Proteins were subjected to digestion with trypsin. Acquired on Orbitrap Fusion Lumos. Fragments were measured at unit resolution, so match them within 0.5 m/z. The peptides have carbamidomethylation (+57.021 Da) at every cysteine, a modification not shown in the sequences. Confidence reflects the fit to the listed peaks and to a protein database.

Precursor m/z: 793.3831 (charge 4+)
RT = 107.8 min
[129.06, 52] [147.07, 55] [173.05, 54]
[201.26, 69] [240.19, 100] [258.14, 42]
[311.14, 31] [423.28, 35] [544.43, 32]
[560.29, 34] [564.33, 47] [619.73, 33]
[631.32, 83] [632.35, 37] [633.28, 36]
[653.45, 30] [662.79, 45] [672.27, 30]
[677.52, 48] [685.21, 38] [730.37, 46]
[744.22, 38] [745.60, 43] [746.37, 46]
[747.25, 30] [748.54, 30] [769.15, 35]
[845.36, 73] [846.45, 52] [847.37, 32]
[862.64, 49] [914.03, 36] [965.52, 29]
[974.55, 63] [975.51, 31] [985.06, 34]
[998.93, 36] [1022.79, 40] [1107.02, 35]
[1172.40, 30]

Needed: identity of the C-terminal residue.
Lysine, written K.

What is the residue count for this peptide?
It contains 27 residues.

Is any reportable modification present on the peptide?
Yes: phosphorylation on S10.

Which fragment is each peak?
147.07: y1 +K, 544.43: y4 +QLR, 631.32: y5 +S, 730.37: y6 +V, 845.36: y7 +D, 974.55: y8 +E, 914.03: y15++, 564.33: b5, 677.52: b6 +L, 748.54: b7 +A, 129.06: y1-H2O, 745.60: b14-H3PO4++, 862.64: b8 or b15++, 769.15: prec-H3PO4++++, 632.35: y5 M+1, 975.51: y8 M+1

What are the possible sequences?
#1 LALHELANFS(+79.97)PANEHDDEIEDVSQLRK (confident)

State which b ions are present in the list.
b5, b6 and b7.